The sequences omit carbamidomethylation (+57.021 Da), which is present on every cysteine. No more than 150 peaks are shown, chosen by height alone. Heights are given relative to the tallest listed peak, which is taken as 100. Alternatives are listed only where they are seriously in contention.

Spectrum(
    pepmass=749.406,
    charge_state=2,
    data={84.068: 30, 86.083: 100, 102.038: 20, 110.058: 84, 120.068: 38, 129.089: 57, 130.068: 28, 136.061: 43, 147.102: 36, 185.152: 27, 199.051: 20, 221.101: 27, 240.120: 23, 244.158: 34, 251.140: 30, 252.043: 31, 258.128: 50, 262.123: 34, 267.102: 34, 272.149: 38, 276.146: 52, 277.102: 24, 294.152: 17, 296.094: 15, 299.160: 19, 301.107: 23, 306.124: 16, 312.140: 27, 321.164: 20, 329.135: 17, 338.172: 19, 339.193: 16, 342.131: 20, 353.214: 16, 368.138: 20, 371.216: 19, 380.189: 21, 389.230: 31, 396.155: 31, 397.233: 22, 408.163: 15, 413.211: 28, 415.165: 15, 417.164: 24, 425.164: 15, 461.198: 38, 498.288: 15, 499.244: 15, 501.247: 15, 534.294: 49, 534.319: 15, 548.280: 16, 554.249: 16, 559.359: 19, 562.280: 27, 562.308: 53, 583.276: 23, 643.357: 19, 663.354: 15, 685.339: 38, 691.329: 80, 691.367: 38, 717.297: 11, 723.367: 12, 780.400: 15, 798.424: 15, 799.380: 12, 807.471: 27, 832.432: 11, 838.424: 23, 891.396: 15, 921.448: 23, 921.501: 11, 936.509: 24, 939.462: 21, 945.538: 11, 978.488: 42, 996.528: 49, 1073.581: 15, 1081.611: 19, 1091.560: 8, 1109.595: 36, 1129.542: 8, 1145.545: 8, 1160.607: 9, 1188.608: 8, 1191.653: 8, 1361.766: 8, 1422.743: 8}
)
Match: [-17.0265]-QSIIHEFTGLLEK, 90%
Chemical formula: C69H108N16O21
Theoretical neutral mass: 1496.7875 Da
Cleavages seen: 6 of 12
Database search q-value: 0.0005
Protein match: Coproheme decarboxylase (chdC, P39645)
Residues: 40-52
Species: Bacillus subtilis
Order not fixed by the main ion series: Q1-I4, G9-L10, L11-K13
Annotated peaks:
| m/z | ion |
|---|---|
| 559.359 | y(5) |
| 807.471 | y(7) |
| 936.509 | y(8) |
| 1073.581 | y(9) |
| 562.308 | b(5) |
| 691.329 | b(6) |
| 838.424 | b(7) |
| 939.462 | b(8) |
| 1109.595 | b(10) |
| 643.357 | y(6)-NH3 |
| 294.152 | b(3)-H2O |
| 921.448 | b(8)-H2O |
| 978.488 | b(9)-H2O |
| 1091.560 | b(10)-H2O |
| 663.354 | a(6) |

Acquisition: The analysed material came from Bacillus subtilis. Protease for the digest: trypsin. Spectra from TripleTOF 5600.